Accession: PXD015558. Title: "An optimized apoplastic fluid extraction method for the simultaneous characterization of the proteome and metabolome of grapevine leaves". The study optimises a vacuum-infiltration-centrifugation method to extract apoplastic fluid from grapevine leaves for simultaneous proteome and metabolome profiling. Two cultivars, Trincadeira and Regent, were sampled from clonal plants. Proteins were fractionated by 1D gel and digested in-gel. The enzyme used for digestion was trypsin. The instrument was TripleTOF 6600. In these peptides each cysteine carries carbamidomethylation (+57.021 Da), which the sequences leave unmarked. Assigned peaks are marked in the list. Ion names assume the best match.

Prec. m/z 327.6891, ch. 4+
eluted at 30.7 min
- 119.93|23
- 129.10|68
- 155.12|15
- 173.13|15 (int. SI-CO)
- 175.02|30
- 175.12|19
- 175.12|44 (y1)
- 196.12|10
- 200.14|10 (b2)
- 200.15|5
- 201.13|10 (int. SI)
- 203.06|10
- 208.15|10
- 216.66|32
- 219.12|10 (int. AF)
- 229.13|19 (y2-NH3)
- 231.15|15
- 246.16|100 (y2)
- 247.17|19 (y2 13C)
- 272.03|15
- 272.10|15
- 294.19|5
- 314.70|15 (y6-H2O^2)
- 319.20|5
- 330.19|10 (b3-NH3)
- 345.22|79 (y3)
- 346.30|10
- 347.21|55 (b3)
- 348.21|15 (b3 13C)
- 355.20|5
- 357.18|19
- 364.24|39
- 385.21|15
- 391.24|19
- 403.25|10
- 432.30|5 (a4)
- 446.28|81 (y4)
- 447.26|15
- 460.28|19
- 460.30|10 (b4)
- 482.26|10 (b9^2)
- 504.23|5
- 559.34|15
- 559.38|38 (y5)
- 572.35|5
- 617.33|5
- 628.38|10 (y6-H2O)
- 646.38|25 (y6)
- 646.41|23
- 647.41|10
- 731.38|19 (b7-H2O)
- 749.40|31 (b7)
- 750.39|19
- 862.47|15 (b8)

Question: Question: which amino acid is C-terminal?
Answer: The residue is arginine (R).

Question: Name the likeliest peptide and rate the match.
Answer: KAFIDSSITVAR
Chance of being right: 0.99

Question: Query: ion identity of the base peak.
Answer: What appears at m/z 246.16 is y2, namely the last 2 residues (AR), charge 1+.

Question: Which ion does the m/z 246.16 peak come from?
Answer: At m/z 246.16 the ion is y2, which denotes the last 2 residues (AR), charge 1+.

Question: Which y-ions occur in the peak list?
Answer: y1, y2, y3, y4, y5 and y6.